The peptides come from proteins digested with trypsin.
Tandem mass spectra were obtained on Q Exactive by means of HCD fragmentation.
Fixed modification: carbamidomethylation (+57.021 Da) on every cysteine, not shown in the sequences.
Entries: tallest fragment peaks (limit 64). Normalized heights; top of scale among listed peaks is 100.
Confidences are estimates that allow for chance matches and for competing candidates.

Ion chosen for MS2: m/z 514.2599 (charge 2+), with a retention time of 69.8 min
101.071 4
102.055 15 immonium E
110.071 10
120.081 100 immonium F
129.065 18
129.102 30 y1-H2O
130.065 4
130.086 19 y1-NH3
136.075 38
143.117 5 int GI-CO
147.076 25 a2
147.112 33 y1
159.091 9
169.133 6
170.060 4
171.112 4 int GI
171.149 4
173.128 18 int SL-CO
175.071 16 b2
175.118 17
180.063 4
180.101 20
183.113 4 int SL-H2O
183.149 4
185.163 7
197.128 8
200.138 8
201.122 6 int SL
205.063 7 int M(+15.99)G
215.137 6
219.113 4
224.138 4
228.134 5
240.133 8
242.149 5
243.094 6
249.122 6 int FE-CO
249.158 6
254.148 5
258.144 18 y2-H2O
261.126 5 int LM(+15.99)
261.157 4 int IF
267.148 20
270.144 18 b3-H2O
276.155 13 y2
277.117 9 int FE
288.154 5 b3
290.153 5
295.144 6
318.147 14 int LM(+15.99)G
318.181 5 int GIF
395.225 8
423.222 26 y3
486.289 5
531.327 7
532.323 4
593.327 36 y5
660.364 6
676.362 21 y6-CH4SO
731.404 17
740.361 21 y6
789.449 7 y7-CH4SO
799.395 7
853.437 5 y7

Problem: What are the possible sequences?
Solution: SSLM(+15.99)GIFEK - 0.99

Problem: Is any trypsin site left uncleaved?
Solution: Zero.

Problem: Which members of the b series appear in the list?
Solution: b2 and b3.